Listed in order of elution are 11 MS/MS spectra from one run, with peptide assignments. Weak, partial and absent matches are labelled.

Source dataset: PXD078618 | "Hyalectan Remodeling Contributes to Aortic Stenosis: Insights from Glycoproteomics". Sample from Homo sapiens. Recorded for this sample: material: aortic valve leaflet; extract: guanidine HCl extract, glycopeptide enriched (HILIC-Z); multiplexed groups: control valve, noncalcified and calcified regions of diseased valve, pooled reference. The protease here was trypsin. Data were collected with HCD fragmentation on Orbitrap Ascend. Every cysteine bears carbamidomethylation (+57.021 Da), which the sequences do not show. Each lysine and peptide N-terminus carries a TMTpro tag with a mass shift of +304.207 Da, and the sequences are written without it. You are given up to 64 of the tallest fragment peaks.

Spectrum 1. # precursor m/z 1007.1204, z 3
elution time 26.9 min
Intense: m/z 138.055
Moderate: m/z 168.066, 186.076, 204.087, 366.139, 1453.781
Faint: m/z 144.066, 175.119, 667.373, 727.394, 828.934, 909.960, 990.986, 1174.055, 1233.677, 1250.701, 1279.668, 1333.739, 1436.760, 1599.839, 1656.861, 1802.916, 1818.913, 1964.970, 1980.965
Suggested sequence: unassigned

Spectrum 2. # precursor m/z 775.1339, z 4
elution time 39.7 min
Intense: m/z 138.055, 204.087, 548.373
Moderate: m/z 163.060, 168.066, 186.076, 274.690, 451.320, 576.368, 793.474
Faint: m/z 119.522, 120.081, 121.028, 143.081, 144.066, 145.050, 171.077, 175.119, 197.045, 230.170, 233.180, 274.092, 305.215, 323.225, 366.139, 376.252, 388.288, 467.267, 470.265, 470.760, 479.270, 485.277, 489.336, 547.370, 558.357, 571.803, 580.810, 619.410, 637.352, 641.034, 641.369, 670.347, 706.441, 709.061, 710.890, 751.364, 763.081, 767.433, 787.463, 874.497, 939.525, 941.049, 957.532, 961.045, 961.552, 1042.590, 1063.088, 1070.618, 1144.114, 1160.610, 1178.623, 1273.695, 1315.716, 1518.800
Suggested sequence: ALSPNSTISSAPK, glycosylated (about 1216 Da of glycan, composition uncertain) (0.90)
Matched peaks:
* 138.06 = HexNAc fragment
* 144.07 = HexNAc fragment
* 168.07 = HexNAc-2H2O
* 186.08 = HexNAc-H2O
* 204.09 = HexNAc
* 274.69 = y2^2
* 305.22 = intact tag
* 366.14 = HexHexNAc
* 376.25 = b1
* 451.32 = y1
* 489.34 = b2
* 548.37 = y2
* 558.36 = b3-H2O
* 576.37 = b3
* 619.41 = y3
* 706.44 = y4
* 787.46 = b5
* 793.47 = y5
* 874.50 = b6
* 941.05 = Y0^2
* 957.53 = b7-H2O
* 1042.59 = Y1^2
* 1070.62 = b8-H2O
* 1315.72 = b11-H2O

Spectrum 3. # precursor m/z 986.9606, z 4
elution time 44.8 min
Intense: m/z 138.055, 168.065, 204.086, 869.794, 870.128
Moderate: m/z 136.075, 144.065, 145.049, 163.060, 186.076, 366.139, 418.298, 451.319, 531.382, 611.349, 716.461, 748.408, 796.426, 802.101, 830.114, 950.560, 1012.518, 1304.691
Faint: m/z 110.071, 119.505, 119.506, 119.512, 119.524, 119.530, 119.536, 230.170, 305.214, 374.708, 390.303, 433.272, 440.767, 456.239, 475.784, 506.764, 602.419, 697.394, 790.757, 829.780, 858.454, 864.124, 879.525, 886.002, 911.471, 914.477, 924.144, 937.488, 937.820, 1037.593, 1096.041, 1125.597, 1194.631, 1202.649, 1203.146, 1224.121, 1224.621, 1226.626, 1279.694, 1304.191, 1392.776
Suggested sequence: LLANYASQN[Glycan:HexNAc2Hex7]ITYHCK (0.90)
Chemical formula: C153[13C]14H268N26[15N]4O75S; Calculated mass: 3943.8151 Da; Organism: Homo sapiens; Residues whose order the peaks leave open: Q8-N9
Matched peaks:
* 110.07 = immonium H
* 136.08 = immonium Y
* 138.06 = HexNAc fragment
* 144.07 = HexNAc fragment
* 168.07 = HexNAc-2H2O
* 186.08 = HexNAc-H2O
* 204.09 = HexNAc
* 305.21 = intact tag
* 366.14 = HexHexNAc
* 374.71 = y3^2
* 390.30 = a1
* 418.30 = b1
* 451.32 = y1
* 456.24 = y4^2
* 506.76 = y5^2
* 531.38 = b2
* 602.42 = b3
* 611.35 = y2
* 716.46 = b4
* 748.41 = y3
* 802.10 = Y0^3
* 869.79 = Y1^3
* 870.13 = Y1^3 isotope
* 879.53 = b5
* 911.47 = y4
* 937.49 = Y2^3
* 937.82 = Y2^3 isotope
* 950.56 = b6
* 1012.52 = y5
* 1037.59 = b7
* 1125.60 = y6
* 1202.65 = Y0^2
* 1203.15 = Y0^2 isotope
* 1279.69 = b9
* 1304.19 = Y1^2
* 1304.69 = Y1^2 isotope
* 1392.78 = b10

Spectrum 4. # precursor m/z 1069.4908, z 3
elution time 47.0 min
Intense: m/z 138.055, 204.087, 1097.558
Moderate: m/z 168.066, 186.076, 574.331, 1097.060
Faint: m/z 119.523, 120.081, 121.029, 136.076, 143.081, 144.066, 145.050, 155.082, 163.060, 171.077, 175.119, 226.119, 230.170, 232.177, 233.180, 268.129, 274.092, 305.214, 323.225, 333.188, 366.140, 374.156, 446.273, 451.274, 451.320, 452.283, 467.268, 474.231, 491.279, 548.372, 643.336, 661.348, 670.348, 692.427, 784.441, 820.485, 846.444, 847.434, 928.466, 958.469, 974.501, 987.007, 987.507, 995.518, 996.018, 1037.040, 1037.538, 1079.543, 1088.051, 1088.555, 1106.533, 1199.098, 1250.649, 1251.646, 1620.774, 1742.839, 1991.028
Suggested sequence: FNSSYLQGTNQITGR with an N-glycan of about 1216 Da, composition not settled (0.90)
Matched peaks:
* 120.08 = immonium F
* 136.08 = immonium Y
* 138.06 = HexNAc fragment
* 144.07 = HexNAc fragment
* 168.07 = HexNAc-2H2O
* 175.12 = y1
* 186.08 = HexNAc-H2O
* 204.09 = HexNAc
* 305.21 = intact tag
* 333.19 = y3
* 366.14 = HexHexNAc
* 446.27 = y4
* 452.28 = b1
* 574.33 = y5
* 846.44 = y8
* 974.50 = y9
* 995.52 = Y0^2
* 996.02 = Y0^2 isotope
* 1097.06 = Y1^2
* 1250.65 = y11
* 1251.65 = y11 isotope

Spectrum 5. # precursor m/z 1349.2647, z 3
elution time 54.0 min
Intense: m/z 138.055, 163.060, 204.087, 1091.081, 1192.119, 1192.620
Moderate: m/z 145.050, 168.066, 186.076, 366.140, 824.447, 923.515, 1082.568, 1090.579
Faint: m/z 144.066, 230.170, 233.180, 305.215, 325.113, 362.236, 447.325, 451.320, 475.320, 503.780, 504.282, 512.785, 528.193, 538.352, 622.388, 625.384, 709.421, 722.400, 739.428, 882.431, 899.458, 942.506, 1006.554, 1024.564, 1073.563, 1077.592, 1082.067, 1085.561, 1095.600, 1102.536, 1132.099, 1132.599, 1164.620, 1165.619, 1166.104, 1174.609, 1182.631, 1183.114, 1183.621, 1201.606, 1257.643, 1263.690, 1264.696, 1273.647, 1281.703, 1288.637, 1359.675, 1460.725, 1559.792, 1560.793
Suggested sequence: GIFSDVTASVCN[Glycan:HexNAc2Hex9]SSK picked at isotope +1 (0.90)
Chemical formula: C151[13C]14H272N22[15N]4O86S; Calculated mass: 4043.7782 Da; Organism: Homo sapiens; Residues whose order the peaks leave open: none
Matched peaks:
* 138.06 = HexNAc fragment
* 144.07 = HexNAc fragment
* 168.07 = HexNAc-2H2O
* 186.08 = HexNAc-H2O
* 204.09 = HexNAc
* 305.22 = intact tag
* 362.24 = b1
* 366.14 = HexHexNAc
* 447.33 = a2
* 451.32 = y1
* 475.32 = b2
* 528.19 = Hex2HexNAc
* 538.35 = y2
* 622.39 = b3
* 625.38 = y3
* 709.42 = b4
* 722.40 = y4-NH3
* 739.43 = y4
* 824.45 = b5
* 882.43 = y5-NH3
* 899.46 = y5
* 923.52 = b6
* 1006.55 = b7-H2O
* 1024.56 = b7
* 1077.59 = b8-H2O
* 1085.56 = y7
* 1090.58 = Y0^2
* 1091.08 = Y0^2 isotope
* 1095.60 = b8
* 1164.62 = b9-H2O
* 1165.62 = b9-H2O isotope
* 1182.63 = b9
* 1192.12 = Y1^2
* 1192.62 = Y1^2 isotope
* 1257.64 = y9
* 1263.69 = b10-H2O
* 1264.70 = b10-H2O isotope
* 1281.70 = b10

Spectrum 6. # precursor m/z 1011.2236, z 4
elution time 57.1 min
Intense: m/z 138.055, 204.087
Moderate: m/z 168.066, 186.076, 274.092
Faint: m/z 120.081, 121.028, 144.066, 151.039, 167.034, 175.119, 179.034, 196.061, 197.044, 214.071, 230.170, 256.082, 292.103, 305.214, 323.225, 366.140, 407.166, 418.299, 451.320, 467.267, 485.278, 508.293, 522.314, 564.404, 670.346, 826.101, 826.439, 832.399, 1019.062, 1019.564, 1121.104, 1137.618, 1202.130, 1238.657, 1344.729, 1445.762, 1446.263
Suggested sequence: unknown

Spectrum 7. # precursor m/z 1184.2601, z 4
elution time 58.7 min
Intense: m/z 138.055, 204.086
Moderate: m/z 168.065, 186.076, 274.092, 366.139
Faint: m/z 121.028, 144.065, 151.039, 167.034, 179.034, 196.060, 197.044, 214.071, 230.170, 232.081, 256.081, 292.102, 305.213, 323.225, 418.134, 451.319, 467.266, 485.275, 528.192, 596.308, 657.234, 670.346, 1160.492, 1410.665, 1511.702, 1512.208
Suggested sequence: no peptide assigned

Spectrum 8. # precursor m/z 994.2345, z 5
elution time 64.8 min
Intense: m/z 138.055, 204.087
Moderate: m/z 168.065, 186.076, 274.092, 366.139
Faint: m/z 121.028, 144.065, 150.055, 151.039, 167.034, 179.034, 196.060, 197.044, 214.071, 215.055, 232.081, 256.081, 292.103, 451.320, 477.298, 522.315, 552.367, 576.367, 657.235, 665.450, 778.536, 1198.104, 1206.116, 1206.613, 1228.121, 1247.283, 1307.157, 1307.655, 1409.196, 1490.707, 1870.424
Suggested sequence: unidentified

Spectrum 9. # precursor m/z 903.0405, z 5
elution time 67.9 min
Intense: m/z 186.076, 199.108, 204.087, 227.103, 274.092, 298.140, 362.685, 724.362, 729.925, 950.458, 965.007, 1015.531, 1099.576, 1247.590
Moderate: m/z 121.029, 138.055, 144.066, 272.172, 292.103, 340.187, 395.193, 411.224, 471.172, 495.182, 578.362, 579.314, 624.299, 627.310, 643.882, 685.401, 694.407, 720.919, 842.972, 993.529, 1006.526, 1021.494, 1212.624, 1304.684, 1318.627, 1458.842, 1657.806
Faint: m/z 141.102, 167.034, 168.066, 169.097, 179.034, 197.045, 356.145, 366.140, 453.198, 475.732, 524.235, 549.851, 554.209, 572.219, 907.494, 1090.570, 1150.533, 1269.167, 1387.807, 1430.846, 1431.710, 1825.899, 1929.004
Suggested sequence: no confident match

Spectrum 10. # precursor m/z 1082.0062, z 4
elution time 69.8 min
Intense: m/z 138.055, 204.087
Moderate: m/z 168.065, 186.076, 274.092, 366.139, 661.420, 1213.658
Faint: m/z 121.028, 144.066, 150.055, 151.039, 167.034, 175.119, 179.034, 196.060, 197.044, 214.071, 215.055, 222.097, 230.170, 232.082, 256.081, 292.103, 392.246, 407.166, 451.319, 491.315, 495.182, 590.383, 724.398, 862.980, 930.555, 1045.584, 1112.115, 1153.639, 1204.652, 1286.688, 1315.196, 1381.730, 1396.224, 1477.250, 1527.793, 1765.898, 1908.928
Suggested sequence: SVVAPATDGGLN[Glycan:HexNAc5Hex4Fuc1NeuAc1]LTSTFLR picked at isotope +1 (0.90)
Chemical formula: C173[13C]7H296N30[15N]2O88; Calculated mass: 4322.9846 Da; Organism: Homo sapiens; Residues whose order the peaks leave open: P5-T7, G9-L13, T14-L18
Matched peaks:
* 138.06 = HexNAc fragment
* 144.07 = HexNAc fragment
* 168.07 = HexNAc-2H2O
* 175.12 = y1
* 186.08 = HexNAc-H2O
* 204.09 = HexNAc
* 274.09 = NeuAc-H2O
* 292.10 = NeuAc
* 366.14 = HexHexNAc
* 392.25 = b1
* 491.32 = b2
* 590.38 = b3
* 661.42 = b4
* 724.40 = y6
* 930.56 = b7
* 1045.58 = b8
* 1112.12 = Y0^2
* 1213.66 = Y1^2
* 1286.69 = Y1+Fuc^2
* 1315.20 = Y2^2
* 1396.22 = Y3^2
* 1477.25 = Y4^2

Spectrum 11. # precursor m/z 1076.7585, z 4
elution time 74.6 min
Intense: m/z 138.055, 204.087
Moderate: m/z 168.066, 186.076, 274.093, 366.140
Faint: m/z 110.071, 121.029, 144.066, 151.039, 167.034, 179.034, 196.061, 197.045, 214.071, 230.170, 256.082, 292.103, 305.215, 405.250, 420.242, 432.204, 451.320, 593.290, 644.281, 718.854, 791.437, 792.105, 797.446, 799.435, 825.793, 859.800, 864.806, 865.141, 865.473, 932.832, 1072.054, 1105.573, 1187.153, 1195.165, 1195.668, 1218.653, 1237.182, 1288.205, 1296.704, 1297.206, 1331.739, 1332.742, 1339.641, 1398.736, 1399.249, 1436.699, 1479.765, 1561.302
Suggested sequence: DLQSLEDILHQVEN[Glycan:HexNAc4Hex5NeuAc1]K picked at isotope +1 (0.90)
Chemical formula: C165[13C]14H294N28[15N]4O87; Calculated mass: 4301.9916 Da; Organism: Homo sapiens; Residues whose order the peaks leave open: L2-D7, H10-N14
Matched peaks:
* 110.07 = immonium H
* 138.06 = HexNAc fragment
* 144.07 = HexNAc fragment
* 168.07 = HexNAc-2H2O
* 186.08 = HexNAc-H2O
* 204.09 = HexNAc
* 274.09 = NeuAc-H2O
* 292.10 = NeuAc
* 305.22 = intact tag
* 366.14 = HexHexNAc
* 420.24 = b1
* 451.32 = y1
* 864.81 = Y1^3
* 865.14 = Y1^3 isotope
* 865.47 = Y1^3 2nd isotope
* 1105.57 = b7
* 1195.17 = Y0^2
* 1195.67 = Y0^2 isotope
* 1218.65 = b8
* 1296.70 = Y1^2
* 1297.21 = Y1^2 isotope
* 1331.74 = b9
* 1332.74 = b9 isotope